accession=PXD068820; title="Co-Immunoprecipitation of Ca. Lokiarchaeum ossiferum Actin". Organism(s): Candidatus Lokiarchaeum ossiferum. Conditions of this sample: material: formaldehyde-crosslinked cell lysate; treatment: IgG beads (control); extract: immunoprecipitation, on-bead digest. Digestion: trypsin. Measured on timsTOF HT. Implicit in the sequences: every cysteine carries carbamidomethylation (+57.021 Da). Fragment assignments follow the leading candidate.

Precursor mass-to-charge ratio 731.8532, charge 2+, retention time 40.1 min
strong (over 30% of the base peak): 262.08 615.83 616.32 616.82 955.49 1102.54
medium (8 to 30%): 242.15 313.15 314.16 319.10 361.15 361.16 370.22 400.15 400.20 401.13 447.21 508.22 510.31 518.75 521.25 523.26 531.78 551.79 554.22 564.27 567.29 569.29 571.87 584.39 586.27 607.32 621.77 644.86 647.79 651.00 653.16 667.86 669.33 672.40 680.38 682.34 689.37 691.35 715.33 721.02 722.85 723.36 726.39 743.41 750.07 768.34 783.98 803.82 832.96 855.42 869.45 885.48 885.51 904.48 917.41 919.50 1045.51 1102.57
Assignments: 567.29: y5, 680.38: y6 +L, 955.49: y9 +SST, 1102.54: y10 +F, 551.79: y10^2, 262.08: b2 +NM[Oxidation], 361.16: b3 +V, 508.22: b4 +F, 722.85: p-18^2
Hits:
1. NM[Oxidation]VFSSTLATYGR (90%)
Mods: oxidation on M2
Elemental formula: C63H99N17O21S
Precursor error: -0.3 ppm
Intensity explained: 21%
Bonds covered: 5 of 12
Protein match: Potassium-transporting ATPase ATP-binding subunit (NEF87_001576, A0ABY6HPD0)
Position in protein: 213-225
Organism: Candidatus Lokiarchaeum
Neutral mass: 1461.692 Da
Stretches of unproven order: N1-M2, S5-T7, A9-R13